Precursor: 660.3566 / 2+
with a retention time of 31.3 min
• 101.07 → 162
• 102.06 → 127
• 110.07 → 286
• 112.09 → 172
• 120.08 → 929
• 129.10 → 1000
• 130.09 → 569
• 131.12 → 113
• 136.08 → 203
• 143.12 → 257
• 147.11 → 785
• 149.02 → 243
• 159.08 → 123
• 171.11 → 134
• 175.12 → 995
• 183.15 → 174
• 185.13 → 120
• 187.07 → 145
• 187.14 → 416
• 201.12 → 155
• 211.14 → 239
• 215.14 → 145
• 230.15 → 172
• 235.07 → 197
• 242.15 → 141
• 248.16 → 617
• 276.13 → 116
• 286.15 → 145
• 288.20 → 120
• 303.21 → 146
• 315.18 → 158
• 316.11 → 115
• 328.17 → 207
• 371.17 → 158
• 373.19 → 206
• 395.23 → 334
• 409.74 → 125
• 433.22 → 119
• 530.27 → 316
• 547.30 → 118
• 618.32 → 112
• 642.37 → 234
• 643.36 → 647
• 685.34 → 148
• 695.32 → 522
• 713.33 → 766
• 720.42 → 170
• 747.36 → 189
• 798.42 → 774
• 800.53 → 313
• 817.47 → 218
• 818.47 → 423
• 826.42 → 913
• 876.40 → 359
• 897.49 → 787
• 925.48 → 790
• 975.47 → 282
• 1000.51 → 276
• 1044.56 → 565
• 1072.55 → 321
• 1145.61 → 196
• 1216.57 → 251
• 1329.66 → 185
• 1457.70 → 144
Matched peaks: 147.11 y1 +K, 248.16 y2 +T, 395.23 y3 +F, 328.17 b3 +GNR, 713.33 b7, 826.42 b8 +I, 925.48 b9 +V, 1072.55 b10 +F, 129.10 y1-H2O, 130.09 y1-NH3, 230.15 y2-H2O, 695.32 b7-H2O, 685.34 a7, 798.42 a8, 897.49 a9, 1044.56 a10, 112.09 immonium R-NH3, 120.08 immonium F
Putative peptide: GNRPSNSIVFTK, probability 99%
Modifications: none | Chemical formula: C57H94N18O18 | Explained intensity: 50% | Backbone bonds with an ion: 6 of 11 | Protein: Glucose-6-phosphate isomerase (G4VPH5) | Taxon: Schistosoma mansoni | Precursor neutral mass: 1318.699 Da

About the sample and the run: The material is from Schistosoma mansoni. The sample: material: male posterior third (back end); time: adult, 45 days after mouse infection; sex: male. Peptides were generated by digestion with trypsin.